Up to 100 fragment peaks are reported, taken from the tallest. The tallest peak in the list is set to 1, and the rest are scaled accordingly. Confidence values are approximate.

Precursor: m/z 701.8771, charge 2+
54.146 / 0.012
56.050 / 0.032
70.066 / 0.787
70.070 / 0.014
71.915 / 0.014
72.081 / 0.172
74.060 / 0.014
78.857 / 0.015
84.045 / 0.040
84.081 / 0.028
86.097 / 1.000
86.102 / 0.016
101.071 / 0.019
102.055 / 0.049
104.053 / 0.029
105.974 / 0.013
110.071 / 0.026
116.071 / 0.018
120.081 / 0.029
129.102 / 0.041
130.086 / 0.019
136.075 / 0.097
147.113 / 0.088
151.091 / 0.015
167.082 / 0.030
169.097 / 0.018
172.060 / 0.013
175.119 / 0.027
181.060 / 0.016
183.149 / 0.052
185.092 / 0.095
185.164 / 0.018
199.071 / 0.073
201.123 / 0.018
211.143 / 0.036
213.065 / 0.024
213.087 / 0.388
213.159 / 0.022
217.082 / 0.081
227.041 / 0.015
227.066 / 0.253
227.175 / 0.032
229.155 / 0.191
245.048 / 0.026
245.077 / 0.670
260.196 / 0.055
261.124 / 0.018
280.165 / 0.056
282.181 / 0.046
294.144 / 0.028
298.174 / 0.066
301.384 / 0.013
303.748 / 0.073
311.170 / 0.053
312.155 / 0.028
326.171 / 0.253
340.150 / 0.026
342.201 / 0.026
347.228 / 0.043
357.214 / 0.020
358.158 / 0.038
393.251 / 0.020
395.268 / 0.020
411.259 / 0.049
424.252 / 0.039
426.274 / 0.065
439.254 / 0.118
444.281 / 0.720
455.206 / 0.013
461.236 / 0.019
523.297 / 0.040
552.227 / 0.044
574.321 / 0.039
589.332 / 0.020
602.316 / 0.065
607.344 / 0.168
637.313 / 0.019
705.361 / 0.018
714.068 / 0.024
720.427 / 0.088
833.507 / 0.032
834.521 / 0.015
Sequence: EDLPDLLYPSLK (confidence 99%)
Modified residues: none
Precursor mass error: +0.4 ppm
Explained intensity: 81%
Backbone bonds with an ion: 10 of 11
From protein: Protein translocase subunit SecA (secA, A0ABM9MYS3)
Assigned peaks: immonium L/I (86.097); immonium P (70.066); y4 (444.281); b2 (245.077); int(PD) (213.087); b2-H2O (227.066); int(DLP) (326.171); y5 (607.344); int(LPDL) (439.254); immonium Y (136.075); int(PS) (185.092); y6 (720.427); y1 (147.113); a2 (217.082); int(PSL) (298.174); y4-H2O (426.274); int(PDLLY) (602.316); int(PSL-H2O) (280.165); y2 (260.196); int(LP-CO) (183.149); a1 (102.055); b5-H2O (552.227); y3 (347.228); y1-H2O (129.102); immonium E-H2O (84.045); y9^2 (523.297); b3 (358.158); int(LP) (211.143); y7 (833.507); int(LL) (227.175); int(PS-H2O) (167.082); immonium K-NH3 (84.081); int(DLL) (342.201); b3-H2O (340.150); y5-H2O (589.332); int(LYPS) (461.236); y1-NH3 (130.086); int(SL) (201.123); int(YP) (261.124); b4 (455.206)

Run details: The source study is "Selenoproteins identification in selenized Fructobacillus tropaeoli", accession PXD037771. Sample origin: Fructobacillus tropaeoli. The study examines how the lactic acid bacterium Fructobacillus tropaeoli CRL 2034 makes selenoproteins. Cells were grown with 0 or 5 ppm selenium, and their cell-free extracts were separated by size-exclusion chromatography with selenium detection by ICP-MS. The main selenium peak was then digested and analysed by shotgun proteomics. Proteolysis: trypsin. Instrument used: Q Exactive HF. Fragmentation used: HCD.